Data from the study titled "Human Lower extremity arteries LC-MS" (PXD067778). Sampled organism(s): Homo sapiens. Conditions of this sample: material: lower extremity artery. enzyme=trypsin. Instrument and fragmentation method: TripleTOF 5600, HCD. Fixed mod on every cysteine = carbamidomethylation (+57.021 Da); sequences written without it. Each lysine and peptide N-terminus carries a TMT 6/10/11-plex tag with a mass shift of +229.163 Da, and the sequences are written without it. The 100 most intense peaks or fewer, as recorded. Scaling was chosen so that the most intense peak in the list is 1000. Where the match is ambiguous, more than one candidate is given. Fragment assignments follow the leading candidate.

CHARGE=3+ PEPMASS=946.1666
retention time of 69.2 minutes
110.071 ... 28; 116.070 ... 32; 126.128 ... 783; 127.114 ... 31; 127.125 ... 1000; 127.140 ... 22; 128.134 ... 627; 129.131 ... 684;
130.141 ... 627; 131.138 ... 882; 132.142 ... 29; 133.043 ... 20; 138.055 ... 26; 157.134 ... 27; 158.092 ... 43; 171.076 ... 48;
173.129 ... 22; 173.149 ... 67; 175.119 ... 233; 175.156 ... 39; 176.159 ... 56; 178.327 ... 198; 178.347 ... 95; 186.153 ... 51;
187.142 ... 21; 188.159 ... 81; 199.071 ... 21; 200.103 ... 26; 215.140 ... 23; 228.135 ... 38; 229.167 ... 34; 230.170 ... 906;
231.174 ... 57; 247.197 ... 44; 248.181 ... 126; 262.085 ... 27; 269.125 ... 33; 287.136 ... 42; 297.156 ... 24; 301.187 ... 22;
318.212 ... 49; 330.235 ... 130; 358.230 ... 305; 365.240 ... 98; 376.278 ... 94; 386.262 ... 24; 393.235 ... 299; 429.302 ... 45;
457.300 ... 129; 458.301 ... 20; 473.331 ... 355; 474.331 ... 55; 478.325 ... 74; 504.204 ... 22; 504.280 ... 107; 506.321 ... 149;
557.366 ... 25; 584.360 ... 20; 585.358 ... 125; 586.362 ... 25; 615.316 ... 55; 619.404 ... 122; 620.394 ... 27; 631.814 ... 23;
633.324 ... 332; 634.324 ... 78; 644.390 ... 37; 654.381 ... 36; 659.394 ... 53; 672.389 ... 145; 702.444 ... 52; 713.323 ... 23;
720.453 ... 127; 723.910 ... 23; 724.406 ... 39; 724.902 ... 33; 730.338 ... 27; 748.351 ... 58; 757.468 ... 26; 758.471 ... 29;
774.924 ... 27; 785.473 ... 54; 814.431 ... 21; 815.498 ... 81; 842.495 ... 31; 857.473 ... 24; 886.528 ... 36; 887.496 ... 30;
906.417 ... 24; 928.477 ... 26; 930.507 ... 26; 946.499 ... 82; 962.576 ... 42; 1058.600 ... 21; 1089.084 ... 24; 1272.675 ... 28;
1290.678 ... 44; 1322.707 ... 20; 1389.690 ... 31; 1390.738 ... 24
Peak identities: 126.128 tag reporter, 127.125 tag reporter, 128.134 tag reporter, 129.131 tag reporter, 130.141 tag reporter, 131.138 tag reporter, 132.142 tag reporter M+1, 133.043 imm C(cam), 158.092 y1-NH3, 175.119 y1, 230.170 whole tag, 231.174 whole tag M+1, 287.136 y2-NH3, 330.235 a1, 358.230 b1, 429.302 a2, 457.300 b2, 458.301 b2 M+1, 504.280 y4, 557.366 a3, 585.358 b3, 586.362 b3 M+1, 615.316 y5-H2O, 633.324 y5, 634.324 y5 M+1, 654.381 b4-H2O, 672.389 b4, 724.406 y11(2+), 724.902 y11(2+) M+1, 730.338 y6-H2O, 748.351 y6, 785.473 b5, 886.528 b6, 906.417 y8, 1389.690 b10
Match: QVQSLTCEVDALKGTN(+0.98)ESLER
Match confidence: 0.99
Modifications: deamidation on N16
Molecular formula: C113[13C]8H204N30[15N]2O43S
Precursor mass error: +3.2 ppm
Source protein: Vimentin (VIM, P08670)
Protein positions: 322-342
Taxon: Homo sapiens
Measured neutral mass: 2835.478 Da